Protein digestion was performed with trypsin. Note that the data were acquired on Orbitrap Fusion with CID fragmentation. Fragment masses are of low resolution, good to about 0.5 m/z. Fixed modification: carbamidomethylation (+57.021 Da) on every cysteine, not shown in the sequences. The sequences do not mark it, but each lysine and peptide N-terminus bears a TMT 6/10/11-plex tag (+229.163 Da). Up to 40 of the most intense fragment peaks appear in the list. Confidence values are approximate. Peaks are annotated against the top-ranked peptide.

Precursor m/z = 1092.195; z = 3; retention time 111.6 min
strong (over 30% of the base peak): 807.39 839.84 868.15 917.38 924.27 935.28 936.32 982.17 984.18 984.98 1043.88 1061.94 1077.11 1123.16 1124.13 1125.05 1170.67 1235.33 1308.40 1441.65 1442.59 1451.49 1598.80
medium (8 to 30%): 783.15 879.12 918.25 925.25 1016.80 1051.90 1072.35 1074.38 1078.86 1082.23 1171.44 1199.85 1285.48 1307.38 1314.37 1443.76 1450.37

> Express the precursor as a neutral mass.
Taking the proton mass 1.00728 off the m/z and then multiplying by 3 gives 3273.563 Da.

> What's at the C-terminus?
The residue is lysine (K).

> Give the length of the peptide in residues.
It contains 26 residues.

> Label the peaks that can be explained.
807.39 y5, 935.28 y7, 1082.23 y8, 1441.65 y11, 984.98 y16(2+), 924.27 b6, 1307.38 b10, 783.15 b12(2+), 839.84 b13(2+), 868.15 b14(2+), 917.38 b15(2+), 1061.94 b17(2+), 1170.67 b19(2+), 1285.48 b22(2+), 1450.37 b25(2+), 925.25 b6 13C, 1442.59 y11 13C

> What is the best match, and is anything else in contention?
HQGPCDQAPSPCLGVQCAFGATCAVK - 0.99

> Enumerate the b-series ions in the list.
b6, b10, b12, b13, b14, b15, b17, b19, b22 and b25.

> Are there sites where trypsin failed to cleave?
Zero missed sites.